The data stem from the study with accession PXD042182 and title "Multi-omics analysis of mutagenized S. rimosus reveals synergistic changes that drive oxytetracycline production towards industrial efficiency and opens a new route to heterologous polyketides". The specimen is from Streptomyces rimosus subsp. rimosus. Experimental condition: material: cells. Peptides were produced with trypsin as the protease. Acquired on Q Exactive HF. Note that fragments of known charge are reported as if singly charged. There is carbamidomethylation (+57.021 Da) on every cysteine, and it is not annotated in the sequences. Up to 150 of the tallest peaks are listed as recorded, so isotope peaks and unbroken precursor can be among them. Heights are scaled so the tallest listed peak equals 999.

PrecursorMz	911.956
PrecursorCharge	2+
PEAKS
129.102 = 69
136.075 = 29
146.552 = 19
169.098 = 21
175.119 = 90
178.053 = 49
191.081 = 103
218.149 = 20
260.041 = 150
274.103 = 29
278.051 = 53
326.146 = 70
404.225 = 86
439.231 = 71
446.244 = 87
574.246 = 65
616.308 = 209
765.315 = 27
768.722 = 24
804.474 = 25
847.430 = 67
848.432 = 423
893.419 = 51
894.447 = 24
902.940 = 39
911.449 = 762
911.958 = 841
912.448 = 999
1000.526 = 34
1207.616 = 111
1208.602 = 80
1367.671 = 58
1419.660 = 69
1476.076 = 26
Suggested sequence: STHLPTADLRDPDSAAR - strong, 90%
Modified residues: none
Calculated monoisotopic mass: 1821.8969 Da
Explained intensity: 34%
Bond coverage: 6 of 16
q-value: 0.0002
Protein match: Ribosomal RNA small subunit methyltransferase C (rsmC, A0ABY3Z1P8)
Residues: 2-18
Fragment assignments:
y1: 175.119
int(DSA): 274.103
b3: 326.146
y4: 404.225
b4: 439.231
y6: 616.308
p-H2O^2: 902.940
p^2: 911.958
y9: 1000.526
b11: 1207.616
y13-NH3: 1367.671